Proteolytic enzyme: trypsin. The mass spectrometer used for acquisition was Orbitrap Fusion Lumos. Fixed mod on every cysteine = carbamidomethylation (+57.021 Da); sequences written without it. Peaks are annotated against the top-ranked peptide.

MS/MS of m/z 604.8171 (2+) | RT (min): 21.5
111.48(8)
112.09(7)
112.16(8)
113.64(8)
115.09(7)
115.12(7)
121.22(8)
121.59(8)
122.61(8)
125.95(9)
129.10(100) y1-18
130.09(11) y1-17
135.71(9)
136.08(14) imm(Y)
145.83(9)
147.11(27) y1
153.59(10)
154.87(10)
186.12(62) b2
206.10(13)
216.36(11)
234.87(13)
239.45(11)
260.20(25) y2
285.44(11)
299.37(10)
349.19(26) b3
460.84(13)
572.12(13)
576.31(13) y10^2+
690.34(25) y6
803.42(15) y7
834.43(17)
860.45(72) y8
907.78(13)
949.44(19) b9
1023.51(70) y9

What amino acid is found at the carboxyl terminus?
Lysine (K).

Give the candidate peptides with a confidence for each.
GKYGLSNNDIK (confident, 99%)

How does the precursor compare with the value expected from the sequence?
Computed m/z 604.8171, giving 0.0 ppm error.

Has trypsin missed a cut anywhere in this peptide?
1, on the C-terminal side of K2.

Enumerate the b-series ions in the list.
b2, b3 and b9.